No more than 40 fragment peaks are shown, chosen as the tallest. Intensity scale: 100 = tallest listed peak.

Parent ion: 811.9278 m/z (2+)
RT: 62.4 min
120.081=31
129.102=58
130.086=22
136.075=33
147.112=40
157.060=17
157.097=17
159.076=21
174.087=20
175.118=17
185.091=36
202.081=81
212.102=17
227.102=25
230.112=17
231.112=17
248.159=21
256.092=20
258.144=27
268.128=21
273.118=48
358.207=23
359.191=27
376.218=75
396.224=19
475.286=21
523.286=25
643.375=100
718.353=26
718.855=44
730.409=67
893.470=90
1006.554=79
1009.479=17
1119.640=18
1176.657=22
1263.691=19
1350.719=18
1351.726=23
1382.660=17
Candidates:
  NSASSGILYSPAVQTK (90%)
Elemental formula: C70H115N19O25 | Monoisotopic mass: 1621.8312 Da | Matched intensity: 81% | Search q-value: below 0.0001 | Protein match: Exocyst complex component 7 (EXOC7, A0A671XPM6) | Observed mass: 1621.841 Da | Order not fixed by the main ion series: N1-S2, P11-A12
Fragment matches: 147.112 = y1; 248.159 = y2; 376.218 = y3; 475.286 = y4; 643.375 = y6; 730.409 = y7; 893.470 = y8; 1006.554 = y9; 1119.640 = y10; 1176.657 = y11; 1263.691 = y12; 1350.719 = y13; 202.081 = b2; 273.118 = b3; 129.102 = y1-18; 130.086 = y1-17; 358.207 = y3-18; 359.191 = y3-17; 256.092 = b3-17; 174.087 = a2; 157.097 = SP-28 internal; 159.076 = SA internal; 185.091 = SP internal; 212.102 = QT-18 internal; 230.112 = QT internal; 258.144 = SGI internal; 396.224 = PAVQ internal; 136.075 = imm(Y); 1351.726 = y13 M+1

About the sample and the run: Sample species: Sparus aurata. Recorded for this sample: material: skin mucus; treatment: hypoxia. The proteins had been digested by trypsin. Analysis was carried out on Q Exactive.